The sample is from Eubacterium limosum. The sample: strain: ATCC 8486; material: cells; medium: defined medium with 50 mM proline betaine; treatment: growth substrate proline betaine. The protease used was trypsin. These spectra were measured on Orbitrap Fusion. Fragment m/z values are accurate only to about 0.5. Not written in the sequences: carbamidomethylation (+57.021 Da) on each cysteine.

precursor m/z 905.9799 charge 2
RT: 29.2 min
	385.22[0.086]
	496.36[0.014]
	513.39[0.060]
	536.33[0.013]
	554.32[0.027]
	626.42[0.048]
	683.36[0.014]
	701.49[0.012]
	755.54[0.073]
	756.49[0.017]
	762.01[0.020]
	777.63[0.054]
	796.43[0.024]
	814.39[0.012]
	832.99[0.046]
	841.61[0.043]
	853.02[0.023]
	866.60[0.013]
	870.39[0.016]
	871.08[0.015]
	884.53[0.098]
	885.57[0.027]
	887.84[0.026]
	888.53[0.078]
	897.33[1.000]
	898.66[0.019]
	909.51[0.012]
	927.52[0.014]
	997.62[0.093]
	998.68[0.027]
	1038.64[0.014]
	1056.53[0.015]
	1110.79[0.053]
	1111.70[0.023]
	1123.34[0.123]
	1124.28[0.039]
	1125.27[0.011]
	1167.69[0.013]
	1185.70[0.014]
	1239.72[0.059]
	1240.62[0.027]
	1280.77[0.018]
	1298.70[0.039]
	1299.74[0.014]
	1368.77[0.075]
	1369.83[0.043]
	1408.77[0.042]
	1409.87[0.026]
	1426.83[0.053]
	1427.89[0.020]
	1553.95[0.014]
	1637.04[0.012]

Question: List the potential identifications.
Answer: EQGKEELLEEIQPLR (secure)

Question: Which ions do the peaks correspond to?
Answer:
385.22,y3
513.39,y4
626.42,y5
755.54,y6
884.53,y7
997.62,y8
1110.79,y9
1239.72,y10
1368.77,y11
777.63,y13++
841.61,y14++
814.39,b7
927.52,b8
1056.53,b9
1298.70,b11
1426.83,b12
554.32,b5-H2O
683.36,b6-H2O
796.43,b7-H2O
909.51,b8-H2O
1408.77,b12-H2O
897.33,p-H2O++
756.49,y6 13C
885.57,y7 13C
998.68,y8 13C
1111.70,y9 13C
1240.62,y10 13C
1299.74,b11 13C
1369.83,y11 13C
1427.89,b12 13C

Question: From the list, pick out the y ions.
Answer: y3, y4, y5, y6, y7, y8, y9, y10, y11, y13 and y14.